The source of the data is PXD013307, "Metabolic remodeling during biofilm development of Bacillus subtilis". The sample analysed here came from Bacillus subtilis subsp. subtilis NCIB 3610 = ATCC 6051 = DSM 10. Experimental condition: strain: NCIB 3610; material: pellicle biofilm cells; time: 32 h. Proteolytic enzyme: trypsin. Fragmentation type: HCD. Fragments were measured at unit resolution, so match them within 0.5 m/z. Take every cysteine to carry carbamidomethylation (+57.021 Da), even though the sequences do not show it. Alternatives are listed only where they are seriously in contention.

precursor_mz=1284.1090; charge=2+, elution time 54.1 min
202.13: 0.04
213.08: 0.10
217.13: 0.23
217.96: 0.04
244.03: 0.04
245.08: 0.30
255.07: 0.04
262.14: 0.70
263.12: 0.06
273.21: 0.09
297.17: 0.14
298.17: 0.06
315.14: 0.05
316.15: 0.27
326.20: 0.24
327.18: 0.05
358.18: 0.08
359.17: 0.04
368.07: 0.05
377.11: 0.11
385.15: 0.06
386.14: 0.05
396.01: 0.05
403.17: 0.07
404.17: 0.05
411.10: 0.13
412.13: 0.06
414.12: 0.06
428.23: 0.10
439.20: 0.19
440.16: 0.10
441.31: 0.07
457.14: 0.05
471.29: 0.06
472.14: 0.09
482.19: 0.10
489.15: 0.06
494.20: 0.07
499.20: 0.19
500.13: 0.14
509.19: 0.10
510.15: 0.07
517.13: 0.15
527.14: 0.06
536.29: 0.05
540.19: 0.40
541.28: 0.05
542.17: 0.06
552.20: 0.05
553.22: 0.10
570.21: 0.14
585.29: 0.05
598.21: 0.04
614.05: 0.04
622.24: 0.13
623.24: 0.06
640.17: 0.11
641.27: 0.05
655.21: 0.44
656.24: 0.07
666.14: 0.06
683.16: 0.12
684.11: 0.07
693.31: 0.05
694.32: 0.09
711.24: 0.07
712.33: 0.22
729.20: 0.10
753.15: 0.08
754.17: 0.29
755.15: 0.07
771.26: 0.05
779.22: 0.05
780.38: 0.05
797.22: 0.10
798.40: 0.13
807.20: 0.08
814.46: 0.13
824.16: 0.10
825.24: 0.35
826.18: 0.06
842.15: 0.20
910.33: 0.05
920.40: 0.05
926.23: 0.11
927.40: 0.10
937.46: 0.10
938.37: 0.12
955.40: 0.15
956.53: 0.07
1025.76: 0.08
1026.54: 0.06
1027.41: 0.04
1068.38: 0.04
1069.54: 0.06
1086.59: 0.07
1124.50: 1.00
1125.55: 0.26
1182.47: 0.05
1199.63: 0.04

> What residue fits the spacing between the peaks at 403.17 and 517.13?
Gap 113.96: asparagine (N), residue mass 114.04.

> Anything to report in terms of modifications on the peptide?
No reportable modification.

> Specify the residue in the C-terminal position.
Arginine, i.e. R.

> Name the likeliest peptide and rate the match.
MLASNPDLLMLDEPTTAVDYDSR
Est. probability: 0.99

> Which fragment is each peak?
a2 217.13
y2-H2O 244.03
b2 245.08
y2 262.14
b3 316.15
y3 377.11
b4-H2O 385.15
b4 403.17
a5 489.15
b5-H2O 499.20
b5 517.13
y4 540.19
y4 isotope 541.28
y5 655.21
y5 isotope 656.24
b7-H2O 711.24
b7-NH3 712.33
b7 729.20
y6 754.17
y6 isotope 755.15
y7 825.24
y7 isotope 826.18
y8 926.23
b9-H2O 937.46
b9-NH3 938.37
b9 955.40
b9 isotope 956.53
y9 1027.41
b10-H2O 1068.38
b10-NH3 1069.54
b10 1086.59
y10 1124.50
y10 isotope 1125.55
b11-NH3 1182.47
b11 1199.63

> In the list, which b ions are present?
b2, b3, b4, b5, b7, b9, b10 and b11.